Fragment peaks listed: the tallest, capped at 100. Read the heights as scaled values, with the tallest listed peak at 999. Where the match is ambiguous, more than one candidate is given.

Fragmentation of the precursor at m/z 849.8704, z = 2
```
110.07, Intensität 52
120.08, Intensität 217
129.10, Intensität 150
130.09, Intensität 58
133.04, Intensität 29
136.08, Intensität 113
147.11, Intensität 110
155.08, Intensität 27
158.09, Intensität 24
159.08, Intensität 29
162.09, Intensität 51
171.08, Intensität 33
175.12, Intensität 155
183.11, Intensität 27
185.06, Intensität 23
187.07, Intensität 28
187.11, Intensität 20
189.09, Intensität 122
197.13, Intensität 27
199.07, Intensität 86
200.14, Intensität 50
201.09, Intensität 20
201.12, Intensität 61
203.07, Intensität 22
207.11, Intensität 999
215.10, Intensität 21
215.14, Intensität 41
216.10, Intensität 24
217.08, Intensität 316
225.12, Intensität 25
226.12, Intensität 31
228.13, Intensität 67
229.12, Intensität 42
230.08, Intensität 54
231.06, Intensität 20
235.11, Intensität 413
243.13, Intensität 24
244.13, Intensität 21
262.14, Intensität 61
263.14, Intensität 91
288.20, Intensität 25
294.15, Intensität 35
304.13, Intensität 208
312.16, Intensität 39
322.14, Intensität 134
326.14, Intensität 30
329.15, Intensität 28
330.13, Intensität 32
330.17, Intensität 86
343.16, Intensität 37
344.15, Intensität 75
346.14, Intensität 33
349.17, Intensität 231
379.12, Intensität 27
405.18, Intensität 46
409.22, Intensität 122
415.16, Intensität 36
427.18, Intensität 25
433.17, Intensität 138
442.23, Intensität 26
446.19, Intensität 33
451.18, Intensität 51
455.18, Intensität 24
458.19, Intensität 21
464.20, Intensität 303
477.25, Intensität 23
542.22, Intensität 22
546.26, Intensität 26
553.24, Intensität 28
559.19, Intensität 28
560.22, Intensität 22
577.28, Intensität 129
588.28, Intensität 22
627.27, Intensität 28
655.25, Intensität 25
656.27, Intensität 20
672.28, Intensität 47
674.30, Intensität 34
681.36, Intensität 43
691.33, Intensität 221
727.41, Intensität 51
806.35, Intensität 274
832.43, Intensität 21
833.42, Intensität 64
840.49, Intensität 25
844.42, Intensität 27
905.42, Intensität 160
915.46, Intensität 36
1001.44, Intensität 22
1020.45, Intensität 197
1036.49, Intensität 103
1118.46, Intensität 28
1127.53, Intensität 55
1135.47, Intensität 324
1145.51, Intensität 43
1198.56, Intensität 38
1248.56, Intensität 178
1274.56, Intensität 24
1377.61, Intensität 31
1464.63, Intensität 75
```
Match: SFSELDDVDNIDSDK
Confidence: high
Modifications: none; Calculated monoisotopic mass: 1697.7268 Da; Mass error: -0.3 ppm; Bond coverage: 13 of 14; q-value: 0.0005; Observed mass: 1697.726 Da; Order not shown by the fragments: S1-F2
Marked peaks:
120.08	imm. F
129.10	y1-H2O
130.09	y1-NH3
147.11	y1
185.06	int(DS-H2O)
187.11	int(DV-CO)
189.09	int(SE-CO)
199.07	int(SE-H2O)
200.14	int(NI-CO)
201.12	int(LD-CO)
203.07	int(DS)
207.11	a2
215.10	int(DV)
215.14	int(EL-CO)
217.08	int(SE)
225.12	int(EL-H2O)
228.13	int(NI)
229.12	int(LD)
230.08	int(DN)
231.06	int(DD)
235.11	b2
243.13	int(EL)
244.13	y2-H2O
262.14	y2
294.15	a3
304.13	b3-H2O
312.16	int(SEL-H2O)
322.14	b3
329.15	int(VDN)
330.13	int(DDV)
330.17	int(SEL)
343.16	int(DNI)
344.15	int(LDD)
349.17	y3
433.17	b4-H2O
442.23	int(VDNI)
446.19	y4-H2O
451.18	b4
458.19	int(DNID)
464.20	y4
546.26	b5-H2O
577.28	y5
674.30	y6-NH3
691.33	y6
806.35	y7
905.42	y8
1020.45	y9
1135.47	y10
1248.56	y11
1377.61	y12
1464.63	y13

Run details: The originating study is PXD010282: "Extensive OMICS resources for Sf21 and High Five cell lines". The study's record names Spodoptera frugiperda and Trichoplusia ni. The sample: strain: Sf21; material: cells; extract: tryptic peptides, high pH reversed-phase prefractionated; method: MaxQuant Andromeda peak list, HCD FTMS. Proteins were cut into peptides with trypsin. Fragments with a clear isotope pattern were recalculated as singly charged ions.